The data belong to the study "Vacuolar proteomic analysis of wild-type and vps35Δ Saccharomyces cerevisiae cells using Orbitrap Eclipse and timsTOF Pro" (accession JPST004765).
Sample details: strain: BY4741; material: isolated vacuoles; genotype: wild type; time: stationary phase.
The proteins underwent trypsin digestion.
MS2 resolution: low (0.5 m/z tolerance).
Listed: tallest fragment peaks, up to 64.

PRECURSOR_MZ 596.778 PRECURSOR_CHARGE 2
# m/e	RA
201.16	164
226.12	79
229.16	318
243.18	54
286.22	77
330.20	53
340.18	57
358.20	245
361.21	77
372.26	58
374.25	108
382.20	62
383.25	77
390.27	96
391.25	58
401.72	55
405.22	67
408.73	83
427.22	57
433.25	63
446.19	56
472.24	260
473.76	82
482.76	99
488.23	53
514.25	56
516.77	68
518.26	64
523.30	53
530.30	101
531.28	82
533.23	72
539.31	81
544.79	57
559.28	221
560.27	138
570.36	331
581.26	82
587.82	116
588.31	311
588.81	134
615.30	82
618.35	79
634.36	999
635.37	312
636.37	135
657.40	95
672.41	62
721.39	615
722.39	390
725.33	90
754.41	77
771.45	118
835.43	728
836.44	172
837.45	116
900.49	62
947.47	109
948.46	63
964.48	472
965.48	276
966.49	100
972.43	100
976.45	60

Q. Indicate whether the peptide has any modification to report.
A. Yes. To be listed: oxidation on M7.

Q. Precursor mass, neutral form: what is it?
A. Applying (m/z − 1.00728) × 2 yields 1191.541 Da.

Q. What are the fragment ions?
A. y6 at 634.36, y8 at 835.43, y7 at 721.39, y9 at 964.48, b2 at 229.16, y6+i at 635.37, y9+i at 965.48, b4 at 472.24, b3 at 358.20, b5 at 559.28, y8+i at 836.44, a2 at 201.16, precursor-H2O^2 at 587.82, y9-NH3 at 947.47, y10-H2O^2 at 530.30, b9-NH3 at 972.43, y9^2 at 482.76, y4 at 390.27, y9-H2O^2 at 473.76, y10^2 at 539.31, y7^2 at 361.21, y3-NH3 at 286.22, y9-NH3+i at 948.46, y4-H2O at 372.26, b3-H2O at 340.18, a3 at 330.20

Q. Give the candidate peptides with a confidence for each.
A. DLENSPM(ox)SVGK (prob. 0.99)

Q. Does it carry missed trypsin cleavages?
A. None present.